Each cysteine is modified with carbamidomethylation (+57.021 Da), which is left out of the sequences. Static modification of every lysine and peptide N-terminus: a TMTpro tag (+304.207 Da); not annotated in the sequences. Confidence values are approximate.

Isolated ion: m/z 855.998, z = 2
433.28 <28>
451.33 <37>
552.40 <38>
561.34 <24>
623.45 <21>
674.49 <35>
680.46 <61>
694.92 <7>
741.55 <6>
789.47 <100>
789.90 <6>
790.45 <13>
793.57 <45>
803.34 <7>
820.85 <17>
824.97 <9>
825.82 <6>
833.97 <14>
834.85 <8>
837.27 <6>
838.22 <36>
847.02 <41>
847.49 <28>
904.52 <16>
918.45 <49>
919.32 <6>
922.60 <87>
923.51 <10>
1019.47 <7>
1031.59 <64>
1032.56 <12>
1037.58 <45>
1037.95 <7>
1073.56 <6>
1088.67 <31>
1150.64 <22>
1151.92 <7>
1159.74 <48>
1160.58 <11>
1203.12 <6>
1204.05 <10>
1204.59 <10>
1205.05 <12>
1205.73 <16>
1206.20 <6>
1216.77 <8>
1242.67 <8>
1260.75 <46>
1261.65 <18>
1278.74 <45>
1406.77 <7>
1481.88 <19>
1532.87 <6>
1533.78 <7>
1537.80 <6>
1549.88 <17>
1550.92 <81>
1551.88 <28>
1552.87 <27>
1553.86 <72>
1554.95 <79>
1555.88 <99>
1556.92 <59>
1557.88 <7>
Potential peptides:
* QQLDELGATK (confidence 0.99)
Modified residues: only the fixed ones
Chemical formula: C62[13C]14H129N15[15N]4O24
Calculated mass: 1709.9809 Da
Intensity explained: 55%
Bond coverage: 9 of 9
From protein: Nicotinate phosphoribosyltransferase (KY5_3057, A0A291Q9B2)
Protein positions: 283-292
Organism: Streptomyces formicae
Measured neutral mass: 1709.981 Da
Stretches of unproven order: none
Peak annotations: 451.33 (y1); 552.40 (y2); 623.45 (y3); 680.46 (y4); 793.57 (y5); 922.60 (y6); 1037.58 (y7); 1150.64 (y8); 1278.74 (y9); 433.28 (b1); 561.34 (b2); 674.49 (b3); 789.47 (b4); 918.45 (b5); 1031.59 (b6); 1088.67 (b7); 1159.74 (b8); 1260.75 (b9); 904.52 (y6-H2O); 1019.47 (y7-H2O); 1242.67 (b9-H2O); 847.02 (precursor-H2O^2+); 919.32 (b5 iso1); 923.51 (y6 iso1); 1032.56 (b6 iso1); 1160.58 (b8 iso1); 1261.65 (b9 iso1)

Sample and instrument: In terms of species, the sample is from Streptomyces formicae. Sample conditions: material: whole-cell biomass; medium: SFM agar; time: 5 days growth. Protease used: trypsin. The instrument in this experiment was Orbitrap Eclipse; ions were fragmented by CID. MS2 resolution: low (0.5 m/z tolerance).